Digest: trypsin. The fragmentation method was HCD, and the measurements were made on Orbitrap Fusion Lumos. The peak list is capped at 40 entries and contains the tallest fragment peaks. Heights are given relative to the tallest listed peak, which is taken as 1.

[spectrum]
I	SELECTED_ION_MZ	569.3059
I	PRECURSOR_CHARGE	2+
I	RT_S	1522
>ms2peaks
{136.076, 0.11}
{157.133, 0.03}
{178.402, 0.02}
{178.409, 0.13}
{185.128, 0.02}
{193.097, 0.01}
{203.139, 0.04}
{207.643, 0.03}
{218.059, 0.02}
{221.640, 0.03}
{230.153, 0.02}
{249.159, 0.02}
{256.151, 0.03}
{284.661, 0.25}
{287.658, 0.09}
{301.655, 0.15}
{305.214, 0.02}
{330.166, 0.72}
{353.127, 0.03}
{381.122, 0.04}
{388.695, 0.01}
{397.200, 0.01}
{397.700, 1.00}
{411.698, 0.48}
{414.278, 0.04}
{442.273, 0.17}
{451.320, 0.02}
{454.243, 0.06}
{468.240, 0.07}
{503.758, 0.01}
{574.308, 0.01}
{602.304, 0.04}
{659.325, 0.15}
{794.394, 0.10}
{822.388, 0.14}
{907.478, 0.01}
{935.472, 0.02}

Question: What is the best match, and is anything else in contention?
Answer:
1) (+304.21)-HC(+57.02)GYLAL [99%]

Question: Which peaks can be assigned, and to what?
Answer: 203.139 = y2 +AL; 442.273 = b1 +(+304.21)-H; 602.304 = b2 +C(+57.02); 659.325 = b3 +G; 822.388 = b4 +Y; 411.698 = b4^2; 935.472 = b5 +L; 468.240 = b5^2; 503.758 = b6^2 +A; 185.128 = y2-18; 414.278 = a1; 574.308 = a2; 794.394 = a4; 907.478 = a5; 381.122 = internal C(+57.02)GY; 136.076 = Y immonium; 305.214 = tag ion

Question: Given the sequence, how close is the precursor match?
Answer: m/z calculated: 569.3059. Resulting error: -0.1 ppm.